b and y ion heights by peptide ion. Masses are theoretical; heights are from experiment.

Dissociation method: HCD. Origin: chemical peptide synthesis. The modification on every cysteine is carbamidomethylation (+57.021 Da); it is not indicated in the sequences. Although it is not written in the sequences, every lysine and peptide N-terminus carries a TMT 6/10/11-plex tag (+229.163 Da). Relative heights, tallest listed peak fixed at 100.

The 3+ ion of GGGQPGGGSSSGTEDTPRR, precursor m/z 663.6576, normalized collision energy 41
peak_mz 175.119; ab 29; id y1 / peak_mz 214.640; ab 10; id y3²⁺ / peak_mz 265.164; ab 51; id y4²⁺ / peak_mz 287.192; ab 3; id b1 / peak_mz 322.677; ab 7; id y5²⁺ /
peak_mz 344.213; ab 4; id b2 / peak_mz 401.235; ab 17; id b3 / peak_mz 428.273; ab 5; id y3 / peak_mz 466.233; ab 2; id y8²⁺ / peak_mz 509.749; ab 2; id y9²⁺ /
peak_mz 529.293; ab 100; id b4 / peak_mz 553.265; ab 3; id y10²⁺ / peak_mz 596.781; ab 1; id y11²⁺ / peak_mz 625.292; ab 2; id y12²⁺ / peak_mz 626.346; ab 1; id b5 /
peak_mz 644.347; ab 3; id y5 / peak_mz 653.803; ab 1; id y13²⁺ / peak_mz 682.313; ab 2; id y14²⁺ / peak_mz 683.367; ab 8; id b6 / peak_mz 730.840; ab 10; id y15²⁺ /
peak_mz 740.389; ab 7; id b7 / peak_mz 773.390; ab 1; id y6 / peak_mz 797.410; ab 6; id b8 / peak_mz 874.438; ab 1; id y7 / peak_mz 884.442; ab 4; id b9 /
peak_mz 907.927; ab 3; id b18²⁺ / peak_mz 931.459; ab 1; id y8 / peak_mz 971.474; ab 1; id b10 / peak_mz 1018.491; ab 2; id y9 / peak_mz 1105.523; ab 1; id y10 /
peak_mz 1460.672; ab 4; id y15

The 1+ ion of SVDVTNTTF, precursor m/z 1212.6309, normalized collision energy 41
peak_mz 317.202; ab 29; id b1 / peak_mz 416.271; ab 11; id b2 / peak_mz 531.298; ab 100; id b3 / peak_mz 630.366; ab 10; id b4 / peak_mz 731.414; ab 3; id b5 /
peak_mz 845.457; ab 4; id b6

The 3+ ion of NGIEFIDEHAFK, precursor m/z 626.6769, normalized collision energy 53
peak_mz 344.213; ab 42; id b1 / peak_mz 366.224; ab 4; id y4²⁺ / peak_mz 376.276; ab 46; id y1 / peak_mz 401.235; ab 100; id b2 / peak_mz 514.319; ab 60; id b3 /
peak_mz 523.344; ab 37; id y2 / peak_mz 594.381; ab 29; id y3 / peak_mz 643.361; ab 86; id b4 / peak_mz 731.440; ab 1; id y4 / peak_mz 790.430; ab 17; id b5 /
peak_mz 903.514; ab 2; id b6 / peak_mz 1018.541; ab 8; id b7

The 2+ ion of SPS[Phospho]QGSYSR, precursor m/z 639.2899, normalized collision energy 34
peak_mz 175.119; ab 29; id y1 / peak_mz 262.151; ab 7; id y2 / peak_mz 317.202; ab 100; id b1 / peak_mz 425.214; ab 7; id y3 / peak_mz 569.268; ab 11; id y5 /
peak_mz 697.326; ab 23; id y6